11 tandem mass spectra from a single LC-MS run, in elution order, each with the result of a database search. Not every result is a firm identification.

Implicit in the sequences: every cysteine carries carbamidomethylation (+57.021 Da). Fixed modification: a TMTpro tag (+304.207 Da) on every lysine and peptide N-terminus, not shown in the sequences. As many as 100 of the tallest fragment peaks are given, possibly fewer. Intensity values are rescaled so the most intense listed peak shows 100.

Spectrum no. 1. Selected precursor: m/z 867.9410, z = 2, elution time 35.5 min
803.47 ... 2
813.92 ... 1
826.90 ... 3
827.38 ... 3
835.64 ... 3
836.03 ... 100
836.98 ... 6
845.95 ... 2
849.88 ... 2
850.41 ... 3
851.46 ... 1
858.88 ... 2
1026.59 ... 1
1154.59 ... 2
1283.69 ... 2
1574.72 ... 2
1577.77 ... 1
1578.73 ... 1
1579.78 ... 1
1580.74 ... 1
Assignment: M[Oxidation]EQGTPGSGPVAQR, 60% / anything else, 40%
Peak annotations:
858.88  prec-H2O++

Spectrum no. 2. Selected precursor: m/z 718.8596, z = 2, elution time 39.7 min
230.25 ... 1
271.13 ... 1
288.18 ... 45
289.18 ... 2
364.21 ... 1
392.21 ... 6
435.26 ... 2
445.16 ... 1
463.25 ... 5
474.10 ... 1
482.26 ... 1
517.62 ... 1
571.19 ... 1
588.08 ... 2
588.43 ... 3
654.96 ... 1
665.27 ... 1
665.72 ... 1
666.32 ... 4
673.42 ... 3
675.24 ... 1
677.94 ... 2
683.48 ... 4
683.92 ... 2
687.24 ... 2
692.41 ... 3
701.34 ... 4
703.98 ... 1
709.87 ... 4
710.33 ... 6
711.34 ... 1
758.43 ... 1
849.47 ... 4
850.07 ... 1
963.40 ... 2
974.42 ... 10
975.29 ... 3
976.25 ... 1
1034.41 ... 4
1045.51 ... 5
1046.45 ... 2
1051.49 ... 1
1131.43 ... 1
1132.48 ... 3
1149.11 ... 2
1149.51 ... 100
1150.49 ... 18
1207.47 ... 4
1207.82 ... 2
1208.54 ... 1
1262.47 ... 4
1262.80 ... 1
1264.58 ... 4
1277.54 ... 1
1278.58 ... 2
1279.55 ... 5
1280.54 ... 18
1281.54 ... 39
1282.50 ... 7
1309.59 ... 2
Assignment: SAPCENADIR, 99%
Modifications: only the fixed ones
Elemental formula: C52[13C]7H98N16[15N]2O21S
Theoretical neutral mass: 1435.7050 Da
Error: -0.3 ppm
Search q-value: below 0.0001
Peak annotations:
1149.51  b8
288.18  y2
1150.49  b8 M+1
974.42  y8
392.21  b1
1045.51  y9
463.25  b2
1034.41  b7
849.47  b5
1262.47  b9
709.87  prec-H2O++
588.43  y5
692.41  a4
1132.48  b8-NH3
975.29  y8 M+1
963.40  b6
1046.45  y9 M+1

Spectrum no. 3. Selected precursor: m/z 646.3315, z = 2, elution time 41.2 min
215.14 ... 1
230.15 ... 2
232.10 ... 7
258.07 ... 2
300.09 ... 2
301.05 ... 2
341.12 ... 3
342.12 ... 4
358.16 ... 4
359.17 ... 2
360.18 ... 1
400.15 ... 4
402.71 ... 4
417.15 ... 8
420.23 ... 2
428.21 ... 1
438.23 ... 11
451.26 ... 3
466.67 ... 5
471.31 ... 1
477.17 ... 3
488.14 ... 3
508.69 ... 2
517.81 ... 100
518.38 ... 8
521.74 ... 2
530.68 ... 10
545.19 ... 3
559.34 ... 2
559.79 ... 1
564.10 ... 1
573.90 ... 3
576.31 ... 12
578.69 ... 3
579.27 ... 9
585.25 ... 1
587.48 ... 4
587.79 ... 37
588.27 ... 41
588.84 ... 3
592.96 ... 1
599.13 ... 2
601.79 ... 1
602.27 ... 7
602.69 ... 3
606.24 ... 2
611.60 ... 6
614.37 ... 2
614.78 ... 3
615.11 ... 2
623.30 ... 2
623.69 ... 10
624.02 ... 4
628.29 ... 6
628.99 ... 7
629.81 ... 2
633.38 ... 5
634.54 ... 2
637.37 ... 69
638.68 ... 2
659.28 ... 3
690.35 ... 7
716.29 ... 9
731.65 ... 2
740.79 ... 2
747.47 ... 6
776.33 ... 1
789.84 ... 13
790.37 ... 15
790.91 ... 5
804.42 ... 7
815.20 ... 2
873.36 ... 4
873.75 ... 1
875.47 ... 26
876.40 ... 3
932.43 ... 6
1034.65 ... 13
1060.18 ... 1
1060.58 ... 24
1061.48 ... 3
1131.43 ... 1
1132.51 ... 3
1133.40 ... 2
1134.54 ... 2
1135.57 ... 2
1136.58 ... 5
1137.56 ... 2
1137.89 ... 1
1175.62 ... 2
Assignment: GDVGGGGAGQNV, 99%
Modifications: only the fixed ones
Elemental formula: C46[13C]7H87N15[15N]2O20
Theoretical neutral mass: 1290.6489 Da
Error: -0.3 ppm
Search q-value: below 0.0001
Peak annotations:
637.37  prec-H2O++
875.47  b8
1060.58  b10
576.31  b3
716.29  y9
417.15  y4
804.42  b7
690.35  b5
232.10  y2
602.27  y7
932.43  b9
747.47  b6
633.38  b4
342.12  y3-H2O
400.15  y4-NH3
545.19  y6
488.14  y5
876.40  b8 M+1
477.17  b2
1061.48  b10 M+1
659.28  y8
634.54  b4 M+1

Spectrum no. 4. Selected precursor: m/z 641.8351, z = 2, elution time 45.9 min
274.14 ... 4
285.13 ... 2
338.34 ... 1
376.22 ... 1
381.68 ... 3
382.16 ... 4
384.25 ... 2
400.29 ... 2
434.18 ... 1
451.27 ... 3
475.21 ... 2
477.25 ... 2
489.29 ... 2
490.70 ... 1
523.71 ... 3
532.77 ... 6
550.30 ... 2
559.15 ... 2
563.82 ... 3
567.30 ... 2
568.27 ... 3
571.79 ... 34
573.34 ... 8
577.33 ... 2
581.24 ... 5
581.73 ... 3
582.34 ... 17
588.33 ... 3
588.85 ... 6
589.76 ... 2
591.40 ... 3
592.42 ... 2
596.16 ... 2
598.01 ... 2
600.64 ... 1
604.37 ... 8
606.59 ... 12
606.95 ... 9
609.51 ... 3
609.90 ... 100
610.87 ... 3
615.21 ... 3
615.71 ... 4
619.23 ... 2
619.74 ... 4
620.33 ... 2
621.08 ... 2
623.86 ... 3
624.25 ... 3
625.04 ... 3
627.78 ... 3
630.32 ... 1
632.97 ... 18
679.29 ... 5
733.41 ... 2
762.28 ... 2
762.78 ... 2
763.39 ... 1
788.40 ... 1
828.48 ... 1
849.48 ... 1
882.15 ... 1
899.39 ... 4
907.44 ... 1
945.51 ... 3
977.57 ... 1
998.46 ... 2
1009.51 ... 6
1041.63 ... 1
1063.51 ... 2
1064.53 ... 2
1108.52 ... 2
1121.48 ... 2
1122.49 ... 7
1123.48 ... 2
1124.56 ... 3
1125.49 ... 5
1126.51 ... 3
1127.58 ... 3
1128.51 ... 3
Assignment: ALDEM[Oxidation]EVR, 90%
Modifications: oxidation on M5
Elemental formula: C47[13C]7H92N12[15N]2O19S
Theoretical neutral mass: 1281.6559 Da
Error: -0.2 ppm
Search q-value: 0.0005
Peak annotations:
632.97  prec-H2O++
604.37  b3
1009.51  b6
679.29  y5
274.14  y2
550.30  y4
489.29  b2

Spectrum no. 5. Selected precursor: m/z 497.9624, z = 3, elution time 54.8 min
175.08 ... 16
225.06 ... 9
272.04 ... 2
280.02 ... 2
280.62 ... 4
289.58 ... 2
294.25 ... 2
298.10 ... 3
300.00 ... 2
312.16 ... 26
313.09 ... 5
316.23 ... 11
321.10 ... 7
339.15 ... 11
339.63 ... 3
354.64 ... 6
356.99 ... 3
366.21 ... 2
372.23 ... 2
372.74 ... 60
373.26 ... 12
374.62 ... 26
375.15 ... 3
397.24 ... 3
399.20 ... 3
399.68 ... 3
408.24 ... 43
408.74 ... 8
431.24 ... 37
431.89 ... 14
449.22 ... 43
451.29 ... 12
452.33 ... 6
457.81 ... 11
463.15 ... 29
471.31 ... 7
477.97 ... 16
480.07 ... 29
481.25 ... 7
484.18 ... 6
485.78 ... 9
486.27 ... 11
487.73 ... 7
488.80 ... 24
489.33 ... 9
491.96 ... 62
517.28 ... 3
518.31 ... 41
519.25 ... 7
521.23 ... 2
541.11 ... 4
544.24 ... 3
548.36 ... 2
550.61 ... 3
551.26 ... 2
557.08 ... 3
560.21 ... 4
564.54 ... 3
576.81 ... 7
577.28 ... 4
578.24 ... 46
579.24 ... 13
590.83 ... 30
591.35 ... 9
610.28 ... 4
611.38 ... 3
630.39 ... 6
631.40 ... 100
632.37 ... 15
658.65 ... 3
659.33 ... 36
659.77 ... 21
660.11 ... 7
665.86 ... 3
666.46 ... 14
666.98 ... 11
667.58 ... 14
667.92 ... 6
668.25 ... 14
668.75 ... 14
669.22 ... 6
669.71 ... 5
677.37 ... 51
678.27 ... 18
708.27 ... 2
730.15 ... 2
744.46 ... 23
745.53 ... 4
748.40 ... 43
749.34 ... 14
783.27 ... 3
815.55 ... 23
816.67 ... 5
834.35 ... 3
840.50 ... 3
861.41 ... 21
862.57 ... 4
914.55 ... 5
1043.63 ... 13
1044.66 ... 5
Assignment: GGVILAVEHHR, 99%
Modifications: only the fixed ones
Elemental formula: C60[13C]7H111N19[15N]2O17
Theoretical neutral mass: 1490.8642 Da
Error: +0.8 ppm
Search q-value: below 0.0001
Peak annotations:
631.40  b4
491.96  prec-H2O+++
372.74  b5++
677.37  y5
578.24  y4
408.24  b6++
449.22  y3
748.40  y6
518.31  b3
431.24  y7++ or y3-H2O
659.33  b10++
590.83  b9++
312.16  y2
374.62  y6++
744.46  b5
815.55  b6
861.41  y7
678.27  y5 M+1
175.08  y1
632.37  b4 M+1
749.34  y6 M+1
579.24  y4 M+1
1043.63  b8
457.81  b7++
339.15  y5++
316.23  b4++
225.06  y3++
487.73  y8++
519.25  b3 M+1
914.55  b7
816.67  b6 M+1
1044.66  b8 M+1
560.21  y4-H2O
862.57  y7 M+1
745.53  b5 M+1

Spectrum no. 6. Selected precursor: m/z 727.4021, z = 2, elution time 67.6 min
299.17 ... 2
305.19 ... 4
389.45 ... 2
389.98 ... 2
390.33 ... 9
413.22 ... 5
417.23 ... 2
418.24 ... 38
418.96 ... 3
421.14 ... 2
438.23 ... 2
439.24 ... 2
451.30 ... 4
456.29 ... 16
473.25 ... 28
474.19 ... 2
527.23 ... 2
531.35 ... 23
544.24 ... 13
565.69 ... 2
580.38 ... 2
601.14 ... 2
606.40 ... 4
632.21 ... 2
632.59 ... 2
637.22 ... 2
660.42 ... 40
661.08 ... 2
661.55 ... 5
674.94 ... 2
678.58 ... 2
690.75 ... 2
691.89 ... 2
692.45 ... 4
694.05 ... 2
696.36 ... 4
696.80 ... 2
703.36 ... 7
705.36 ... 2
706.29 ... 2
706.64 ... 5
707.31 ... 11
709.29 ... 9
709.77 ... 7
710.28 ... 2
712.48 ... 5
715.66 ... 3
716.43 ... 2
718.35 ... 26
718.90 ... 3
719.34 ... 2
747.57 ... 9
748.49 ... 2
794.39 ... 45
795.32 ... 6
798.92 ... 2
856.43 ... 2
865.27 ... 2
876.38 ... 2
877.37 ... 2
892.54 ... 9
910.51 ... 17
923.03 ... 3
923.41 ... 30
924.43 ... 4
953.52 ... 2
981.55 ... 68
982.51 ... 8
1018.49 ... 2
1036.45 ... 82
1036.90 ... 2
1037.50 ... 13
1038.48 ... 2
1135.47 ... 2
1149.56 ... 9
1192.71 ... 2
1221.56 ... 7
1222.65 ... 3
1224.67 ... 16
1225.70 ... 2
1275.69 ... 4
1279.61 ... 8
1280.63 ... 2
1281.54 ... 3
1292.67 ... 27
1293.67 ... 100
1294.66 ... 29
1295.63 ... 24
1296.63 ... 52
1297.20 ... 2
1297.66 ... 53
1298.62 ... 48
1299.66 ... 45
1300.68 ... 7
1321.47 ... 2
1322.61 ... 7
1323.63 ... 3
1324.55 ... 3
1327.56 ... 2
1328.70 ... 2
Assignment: LLESYAPGGSR, 99%
Modifications: only the fixed ones
Elemental formula: C58[13C]7H105N15[15N]2O20
Theoretical neutral mass: 1452.7897 Da
Error: -0.1 ppm
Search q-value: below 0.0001
Peak annotations:
1036.45  y10
981.55  b6
794.39  y8
660.42  b3
418.24  b1
923.41  y9
473.25  y5
718.35  prec-H2O++
531.35  b2
910.51  b5
456.29  y5-NH3
544.24  y6
707.31  y7
390.33  a1
747.57  b4
892.54  b5-H2O
1279.61  b10
982.51  b6 M+1
795.32  y8 M+1
924.43  y9 M+1
474.19  y5 M+1
1280.63  b10 M+1
953.52  a6
1192.71  b9
748.49  b4 M+1

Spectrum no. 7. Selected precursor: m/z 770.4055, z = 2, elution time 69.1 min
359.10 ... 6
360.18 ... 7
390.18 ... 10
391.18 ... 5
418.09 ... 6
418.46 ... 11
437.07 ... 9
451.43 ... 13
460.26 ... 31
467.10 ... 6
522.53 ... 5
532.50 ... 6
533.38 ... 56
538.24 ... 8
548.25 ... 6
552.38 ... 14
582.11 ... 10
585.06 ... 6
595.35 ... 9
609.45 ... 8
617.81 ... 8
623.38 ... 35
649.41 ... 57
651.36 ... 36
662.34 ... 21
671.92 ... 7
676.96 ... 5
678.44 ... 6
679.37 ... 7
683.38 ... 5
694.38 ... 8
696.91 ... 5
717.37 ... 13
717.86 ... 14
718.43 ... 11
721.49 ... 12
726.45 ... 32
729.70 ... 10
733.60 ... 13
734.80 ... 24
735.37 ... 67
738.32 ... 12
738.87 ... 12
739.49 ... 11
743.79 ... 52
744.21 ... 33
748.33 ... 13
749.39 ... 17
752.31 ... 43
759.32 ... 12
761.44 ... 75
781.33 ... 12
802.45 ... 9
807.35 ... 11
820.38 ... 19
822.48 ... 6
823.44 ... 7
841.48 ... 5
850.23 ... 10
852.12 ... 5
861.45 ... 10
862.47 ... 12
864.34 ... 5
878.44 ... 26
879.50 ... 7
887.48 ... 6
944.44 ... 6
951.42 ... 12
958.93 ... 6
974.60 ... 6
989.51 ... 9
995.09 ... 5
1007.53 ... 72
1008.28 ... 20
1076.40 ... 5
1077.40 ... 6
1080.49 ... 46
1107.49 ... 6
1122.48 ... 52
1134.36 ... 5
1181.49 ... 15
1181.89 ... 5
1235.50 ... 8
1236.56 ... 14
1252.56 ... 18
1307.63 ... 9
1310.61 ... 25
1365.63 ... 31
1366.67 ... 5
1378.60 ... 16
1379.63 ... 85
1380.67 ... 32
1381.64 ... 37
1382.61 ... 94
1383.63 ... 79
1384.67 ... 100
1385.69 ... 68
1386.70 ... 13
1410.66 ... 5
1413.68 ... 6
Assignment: LDEASMETALR, 99%
Modifications: only the fixed ones
Elemental formula: C58[13C]7H111N15[15N]2O23S
Theoretical neutral mass: 1538.7935 Da
Error: +1.9 ppm
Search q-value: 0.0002
Peak annotations:
761.44  prec-H2O++
1007.53  y9
533.38  b2
1122.48  y10
1080.49  b7
460.26  y4
1365.63  b10
878.44  y8
662.34  b3
820.38  b5
1252.56  b9
1181.49  b8
951.42  b6
807.35  y7
802.45  b5-H2O
879.50  y8 M+1
359.10  y3
1366.67  b10 M+1

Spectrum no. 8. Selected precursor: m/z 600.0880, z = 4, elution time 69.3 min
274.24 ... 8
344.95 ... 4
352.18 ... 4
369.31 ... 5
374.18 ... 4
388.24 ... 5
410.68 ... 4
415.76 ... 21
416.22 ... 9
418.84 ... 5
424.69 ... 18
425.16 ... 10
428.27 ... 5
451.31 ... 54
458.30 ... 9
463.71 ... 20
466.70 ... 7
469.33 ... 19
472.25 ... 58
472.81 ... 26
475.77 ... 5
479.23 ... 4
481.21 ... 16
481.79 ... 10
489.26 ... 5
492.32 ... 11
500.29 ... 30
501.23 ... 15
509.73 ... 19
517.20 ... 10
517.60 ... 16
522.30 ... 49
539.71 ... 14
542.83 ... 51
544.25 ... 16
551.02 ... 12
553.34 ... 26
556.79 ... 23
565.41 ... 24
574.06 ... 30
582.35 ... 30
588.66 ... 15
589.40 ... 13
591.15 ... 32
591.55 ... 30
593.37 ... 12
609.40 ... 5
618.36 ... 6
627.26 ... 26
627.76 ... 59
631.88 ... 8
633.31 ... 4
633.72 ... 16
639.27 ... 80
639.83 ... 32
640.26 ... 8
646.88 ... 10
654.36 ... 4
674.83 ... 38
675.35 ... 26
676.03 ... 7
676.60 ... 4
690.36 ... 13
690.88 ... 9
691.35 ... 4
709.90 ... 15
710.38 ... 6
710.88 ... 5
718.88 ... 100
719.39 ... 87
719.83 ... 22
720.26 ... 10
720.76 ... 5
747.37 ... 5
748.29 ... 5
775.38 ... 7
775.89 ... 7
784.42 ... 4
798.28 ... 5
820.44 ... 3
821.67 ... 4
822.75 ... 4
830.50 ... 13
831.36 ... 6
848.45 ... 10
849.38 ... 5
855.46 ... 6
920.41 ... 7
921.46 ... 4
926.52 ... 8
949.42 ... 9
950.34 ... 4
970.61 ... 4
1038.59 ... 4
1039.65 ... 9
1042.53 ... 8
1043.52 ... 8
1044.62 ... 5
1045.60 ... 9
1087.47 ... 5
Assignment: AIEETIGSVCTKPEVR, 99%
Modifications: only the fixed ones
Elemental formula: C91[13C]14H179N23[15N]4O33S
Theoretical neutral mass: 2396.3230 Da
Error: -0.1 ppm
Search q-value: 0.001
Peak annotations:
718.88  y10++
674.83  y15+++
500.29  y4
553.34  b8++
517.60  y11+++ or y6++
690.36  y9++
830.50  b5-H2O
848.45  b5
646.88  y8++
949.42  b12++
274.24  y2
831.36  b5-H2O M+1
618.36  b3
747.37  b4
489.26  b2
849.38  b5 M+1

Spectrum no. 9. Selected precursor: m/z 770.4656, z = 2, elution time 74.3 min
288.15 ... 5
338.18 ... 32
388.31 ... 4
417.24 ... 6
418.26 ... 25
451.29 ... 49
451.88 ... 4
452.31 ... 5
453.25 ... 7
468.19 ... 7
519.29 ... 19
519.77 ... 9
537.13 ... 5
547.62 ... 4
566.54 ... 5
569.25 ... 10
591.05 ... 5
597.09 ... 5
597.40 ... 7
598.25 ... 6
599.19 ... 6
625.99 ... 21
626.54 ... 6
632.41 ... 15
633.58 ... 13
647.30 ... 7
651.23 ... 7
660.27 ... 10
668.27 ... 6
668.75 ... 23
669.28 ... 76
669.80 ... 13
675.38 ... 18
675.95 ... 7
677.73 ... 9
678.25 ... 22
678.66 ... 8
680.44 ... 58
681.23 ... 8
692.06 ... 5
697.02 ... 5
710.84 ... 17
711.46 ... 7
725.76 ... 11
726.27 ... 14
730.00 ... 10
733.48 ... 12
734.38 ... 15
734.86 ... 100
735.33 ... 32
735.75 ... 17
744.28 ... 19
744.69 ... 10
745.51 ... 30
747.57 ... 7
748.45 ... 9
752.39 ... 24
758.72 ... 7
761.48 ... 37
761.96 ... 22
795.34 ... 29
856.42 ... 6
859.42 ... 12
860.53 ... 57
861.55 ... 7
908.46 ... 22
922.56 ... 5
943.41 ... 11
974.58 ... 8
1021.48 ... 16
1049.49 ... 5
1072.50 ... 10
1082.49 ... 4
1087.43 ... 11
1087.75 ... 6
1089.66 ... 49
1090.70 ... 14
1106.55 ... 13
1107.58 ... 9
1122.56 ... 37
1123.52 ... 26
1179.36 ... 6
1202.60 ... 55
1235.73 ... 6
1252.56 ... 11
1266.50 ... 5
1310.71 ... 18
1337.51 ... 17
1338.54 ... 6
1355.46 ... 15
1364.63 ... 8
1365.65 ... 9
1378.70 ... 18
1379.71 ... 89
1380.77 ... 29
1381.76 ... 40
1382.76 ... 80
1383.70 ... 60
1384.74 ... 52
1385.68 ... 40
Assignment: LTLIDNDK, 99%
Modifications: only the fixed ones
Elemental formula: C56[13C]14H120N12[15N]4O21
Theoretical neutral mass: 1538.9165 Da
Error: +0.1 ppm
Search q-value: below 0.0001
Peak annotations:
680.44  y3
860.53  b5
451.29  y1
1089.66  b7
761.48  prec-H2O++
1122.56  y7
745.51  b4
795.34  y4
1123.52  y7 M+1
418.26  b1
908.46  y5
519.29  b2
1021.48  y6
632.41  b3
1090.70  b7 M+1
1072.50  b7-NH3
974.58  b6
861.55  b5 M+1

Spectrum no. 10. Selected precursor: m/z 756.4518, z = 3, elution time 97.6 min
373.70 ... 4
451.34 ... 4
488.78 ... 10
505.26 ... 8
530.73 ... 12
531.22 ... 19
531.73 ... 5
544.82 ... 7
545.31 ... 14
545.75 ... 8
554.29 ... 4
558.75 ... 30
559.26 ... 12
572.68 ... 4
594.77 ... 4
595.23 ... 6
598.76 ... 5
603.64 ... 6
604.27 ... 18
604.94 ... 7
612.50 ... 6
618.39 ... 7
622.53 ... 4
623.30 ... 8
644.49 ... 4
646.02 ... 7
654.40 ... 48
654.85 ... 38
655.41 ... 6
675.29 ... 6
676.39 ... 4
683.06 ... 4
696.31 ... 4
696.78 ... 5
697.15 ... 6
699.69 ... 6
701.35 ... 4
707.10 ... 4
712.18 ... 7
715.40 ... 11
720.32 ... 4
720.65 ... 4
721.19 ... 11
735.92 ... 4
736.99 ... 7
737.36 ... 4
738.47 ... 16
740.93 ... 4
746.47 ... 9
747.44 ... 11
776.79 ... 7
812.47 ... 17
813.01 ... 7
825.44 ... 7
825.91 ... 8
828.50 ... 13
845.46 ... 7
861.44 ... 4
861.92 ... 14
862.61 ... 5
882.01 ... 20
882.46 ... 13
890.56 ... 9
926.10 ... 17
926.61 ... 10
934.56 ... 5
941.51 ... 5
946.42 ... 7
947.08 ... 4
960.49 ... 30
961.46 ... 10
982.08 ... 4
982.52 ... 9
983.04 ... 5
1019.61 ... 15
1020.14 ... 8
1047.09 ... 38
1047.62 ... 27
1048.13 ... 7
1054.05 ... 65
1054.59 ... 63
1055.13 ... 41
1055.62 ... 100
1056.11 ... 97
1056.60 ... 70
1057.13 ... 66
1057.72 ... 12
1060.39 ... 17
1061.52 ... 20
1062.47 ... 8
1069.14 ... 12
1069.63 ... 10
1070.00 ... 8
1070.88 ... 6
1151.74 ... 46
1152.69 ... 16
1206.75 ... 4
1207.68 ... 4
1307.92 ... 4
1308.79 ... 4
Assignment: AELGAVDRPLILAVGALER, 99%
Modifications: only the fixed ones
Elemental formula: C95[13C]7H176N26[15N]2O29
Theoretical neutral mass: 2266.3334 Da
Error: +0.1 ppm
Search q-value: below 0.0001
Peak annotations:
1054.59  y10
654.40  y12++
1151.74  y11
1047.09  b18++
960.49  b7
558.75  b8++
926.10  b16++
812.47  b13++
1152.69  y11 M+1
861.92  b14++
545.31  y5
828.50  y8
715.40  y7
961.46  b7 M+1
982.52  b17++
890.56  b15++
746.47  b5
505.26  b2
845.46  b6
825.44  y16++
618.39  b3
675.29  b4
941.51  y9
1307.92  y12
644.49  y6

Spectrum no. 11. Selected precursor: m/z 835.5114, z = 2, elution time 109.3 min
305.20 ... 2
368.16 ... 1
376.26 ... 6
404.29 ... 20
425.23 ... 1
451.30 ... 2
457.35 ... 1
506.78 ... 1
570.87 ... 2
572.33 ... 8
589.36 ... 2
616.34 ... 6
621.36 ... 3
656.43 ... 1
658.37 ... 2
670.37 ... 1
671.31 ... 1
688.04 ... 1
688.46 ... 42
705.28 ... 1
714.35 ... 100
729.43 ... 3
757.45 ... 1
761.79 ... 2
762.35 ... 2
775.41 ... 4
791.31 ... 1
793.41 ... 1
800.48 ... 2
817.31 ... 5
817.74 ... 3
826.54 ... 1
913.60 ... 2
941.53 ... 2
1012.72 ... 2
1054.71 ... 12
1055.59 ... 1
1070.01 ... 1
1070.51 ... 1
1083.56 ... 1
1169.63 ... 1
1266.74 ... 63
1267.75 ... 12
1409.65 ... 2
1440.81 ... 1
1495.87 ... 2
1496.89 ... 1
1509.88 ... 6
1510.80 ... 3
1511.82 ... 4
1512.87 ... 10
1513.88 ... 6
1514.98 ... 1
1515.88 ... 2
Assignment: VPDLLAVAGLLER, 99%
Modifications: only the fixed ones
Elemental formula: C70[13C]7H133N17[15N]2O21
Theoretical neutral mass: 1669.0099 Da
Error: -1.0 ppm
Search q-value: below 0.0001
Peak annotations:
1266.74  y12
404.29  b1
1054.71  y10
1267.75  y12 M+1
616.34  b3
376.26  a1
729.43  b4
941.53  y9
1012.72  b7
1495.87  b12
913.60  b6
1055.59  y10 M+1
1496.89  b12 M+1

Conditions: Species: Streptomyces formicae. Sample details: material: whole-cell biomass; medium: SFM agar; time: 5 days growth. Protease used: trypsin. These are CID spectra acquired on Orbitrap Eclipse. Fragment tolerance: 0.5 m/z.